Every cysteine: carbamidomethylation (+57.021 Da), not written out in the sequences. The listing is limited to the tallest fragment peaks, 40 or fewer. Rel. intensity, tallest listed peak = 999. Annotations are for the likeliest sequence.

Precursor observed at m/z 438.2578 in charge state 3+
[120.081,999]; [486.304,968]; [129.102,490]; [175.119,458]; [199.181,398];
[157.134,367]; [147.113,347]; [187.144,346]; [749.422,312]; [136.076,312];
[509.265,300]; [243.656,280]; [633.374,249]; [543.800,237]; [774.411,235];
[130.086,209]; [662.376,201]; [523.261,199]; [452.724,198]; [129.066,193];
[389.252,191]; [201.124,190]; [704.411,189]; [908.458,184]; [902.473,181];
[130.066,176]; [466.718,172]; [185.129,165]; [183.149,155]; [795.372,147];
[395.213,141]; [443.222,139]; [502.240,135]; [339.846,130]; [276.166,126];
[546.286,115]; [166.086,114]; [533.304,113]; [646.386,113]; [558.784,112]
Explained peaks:
y1	147.113
y6	774.411
y7	902.473
y9 2+	543.800
y1-H2O	129.102
y1-NH3	130.086
y7-NH3 2+	443.222
a2	199.181
Top candidate: IIALQDQLDRK [very likely, 90%]
Chemical formula: C57H101N17O18; Share of listed intensity explained: 22%; Bond coverage: 4 of 10

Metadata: Organism: Dicentrarchus labrax. Sample conditions: material: blood serum. The protein sample was treated with trypsin for digestion. Source instrument: Orbitrap Exploris 480.